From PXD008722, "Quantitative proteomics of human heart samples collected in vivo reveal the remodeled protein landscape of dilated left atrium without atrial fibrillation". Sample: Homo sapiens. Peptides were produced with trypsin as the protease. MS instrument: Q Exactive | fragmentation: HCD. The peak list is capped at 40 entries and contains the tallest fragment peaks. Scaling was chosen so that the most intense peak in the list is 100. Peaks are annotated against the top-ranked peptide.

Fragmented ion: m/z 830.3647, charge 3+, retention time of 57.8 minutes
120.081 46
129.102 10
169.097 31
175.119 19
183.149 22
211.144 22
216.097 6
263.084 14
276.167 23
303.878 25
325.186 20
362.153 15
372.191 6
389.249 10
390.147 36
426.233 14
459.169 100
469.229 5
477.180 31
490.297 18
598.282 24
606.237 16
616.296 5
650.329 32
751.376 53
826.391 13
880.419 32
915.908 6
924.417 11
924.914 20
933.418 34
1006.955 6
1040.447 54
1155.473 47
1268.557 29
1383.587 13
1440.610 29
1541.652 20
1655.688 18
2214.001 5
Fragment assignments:
ion	m/z
y(1)	175.12
y(2)	276.17
y(3)	389.25
y(4)	490.30
y(5)	650.33
y(6)	751.38
y(7)	880.42
y(8)	1040.45
y(9)	1155.47
y(10)	1268.56
y(11)	1383.59
y(12)	1440.61
y(13)	1541.65
y(14)	1655.69
y(16)²⁺	933.42
y(17)²⁺	1006.96
b(3)	390.15
b(4)	477.18
y(16)-H2O²⁺	924.42
y(16)-NH3²⁺	924.91
b(4)-H2O	459.17
b(5)-H2O	606.24
a(2)	263.08
a(3)	362.15
int PL-CO	183.15
int PL	211.14
int NT	216.10
int PLN	325.19
int PLNT	426.23
int PLNTGD	598.28
Imm-F	120.08
Leading candidate: C(pyrocam)FVSFPLNTGDLDC(cam)ETC(cam)TITR
How sure: 70%